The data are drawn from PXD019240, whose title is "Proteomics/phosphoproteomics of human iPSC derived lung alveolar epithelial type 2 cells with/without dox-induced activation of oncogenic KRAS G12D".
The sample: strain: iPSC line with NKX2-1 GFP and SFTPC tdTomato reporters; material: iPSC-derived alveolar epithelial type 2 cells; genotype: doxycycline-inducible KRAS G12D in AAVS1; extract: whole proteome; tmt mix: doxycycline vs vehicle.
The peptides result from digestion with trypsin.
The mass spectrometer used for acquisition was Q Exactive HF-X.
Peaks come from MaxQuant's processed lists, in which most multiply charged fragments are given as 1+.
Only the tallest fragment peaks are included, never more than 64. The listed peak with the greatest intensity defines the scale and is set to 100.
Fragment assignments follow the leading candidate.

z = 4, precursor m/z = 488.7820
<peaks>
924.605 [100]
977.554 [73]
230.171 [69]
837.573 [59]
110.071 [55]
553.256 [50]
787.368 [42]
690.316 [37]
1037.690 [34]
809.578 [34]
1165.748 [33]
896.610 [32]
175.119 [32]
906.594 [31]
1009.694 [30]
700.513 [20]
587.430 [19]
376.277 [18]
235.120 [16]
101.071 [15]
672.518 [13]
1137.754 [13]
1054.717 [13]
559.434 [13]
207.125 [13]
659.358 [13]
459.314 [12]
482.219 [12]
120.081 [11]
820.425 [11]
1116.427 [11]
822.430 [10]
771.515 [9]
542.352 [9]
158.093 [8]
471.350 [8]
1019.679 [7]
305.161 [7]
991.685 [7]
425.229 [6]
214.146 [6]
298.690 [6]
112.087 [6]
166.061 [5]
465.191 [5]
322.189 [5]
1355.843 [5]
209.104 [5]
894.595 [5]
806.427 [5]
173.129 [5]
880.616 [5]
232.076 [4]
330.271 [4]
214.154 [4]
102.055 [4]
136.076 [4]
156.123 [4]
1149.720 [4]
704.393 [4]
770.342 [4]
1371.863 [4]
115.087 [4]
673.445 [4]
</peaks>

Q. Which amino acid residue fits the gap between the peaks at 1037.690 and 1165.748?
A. Gap of 128.058 observed, consistent with residue mass 128.059 for glutamine (Q).

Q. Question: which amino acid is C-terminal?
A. Arginine (R).

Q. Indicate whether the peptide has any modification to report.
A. Yes (a TMT 6/10/11-plex tag on the N-terminus, a TMT 6/10/11-plex tag on K1 and carbamidomethylation on C10).

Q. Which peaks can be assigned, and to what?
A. 175.119 -> y1, 322.189 -> y2, 482.219 -> y3, 553.256 -> y4, 690.316 -> y5, 787.368 -> y6, 587.430 -> b1, 700.513 -> b2, 837.573 -> b3, 924.605 -> b4, 1037.690 -> b5, 1165.748 -> b6, 158.093 -> y1-NH3, 305.161 -> y2-NH3, 465.191 -> y3-NH3, 770.342 -> y6-NH3, 906.594 -> b4-H2O, 1019.679 -> b5-H2O, 559.434 -> a1, 672.518 -> a2, 809.578 -> a3, 896.610 -> a4, 1009.694 -> a5, 1137.754 -> a6, 207.125 -> int(PH-CO), 209.104 -> int(HA), 232.076 -> int(AC[+57.0215]), 235.120 -> int(PH), 101.071 -> imm(Q), 110.071 -> imm(H), 112.087 -> imm(R-NH3), 120.081 -> imm(F), 230.171 -> intact tag

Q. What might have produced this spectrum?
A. [+229.1629]-K[+229.1629]LHSLQPHAC[+57.0215]FR
Estimated probability: 0.99

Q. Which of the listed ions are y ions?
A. y1, y2, y3, y4, y5 and y6.

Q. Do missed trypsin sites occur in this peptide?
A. 1, C-terminal to K1.